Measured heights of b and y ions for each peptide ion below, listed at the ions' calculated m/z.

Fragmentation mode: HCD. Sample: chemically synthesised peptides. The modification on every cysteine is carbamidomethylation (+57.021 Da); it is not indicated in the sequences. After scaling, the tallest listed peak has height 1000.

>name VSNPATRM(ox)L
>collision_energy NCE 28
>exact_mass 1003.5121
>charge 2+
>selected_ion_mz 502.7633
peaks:
187.108: 120 <b2>
279.137: 20 <y2>
301.151: 70 <b3>
304.165: 10 <y5^2>
352.692: 520 <y6^2>
409.713: 170 <y7^2>
435.238: 30 <y3>
469.241: 10 <b5>
536.286: 120 <y4>
607.323: 150 <y5>
704.376: 1000 <y6>
726.389: 20 <b7>
818.419: 200 <y7>
905.451: 200 <y8>
END

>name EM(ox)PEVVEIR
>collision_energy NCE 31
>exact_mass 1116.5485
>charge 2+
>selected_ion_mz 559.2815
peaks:
175.119: 40 <y1>
277.085: 100 <b2>
288.203: 110 <y2>
417.246: 60 <y3>
421.243: 300 <y7^2>
494.760: 10 <y8^2>
516.314: 130 <y4>
615.382: 200 <y5>
744.425: 90 <y6>
841.478: 1000 <y7>
END

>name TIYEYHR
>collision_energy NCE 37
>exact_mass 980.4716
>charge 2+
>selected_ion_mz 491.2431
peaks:
175.119: 370 <y1>
215.139: 160 <b2>
312.178: 90 <y2>
384.177: 50 <y5^2>
475.241: 380 <y3>
604.284: 280 <y4>
767.347: 1000 <y5>
880.431: 30 <y6>
END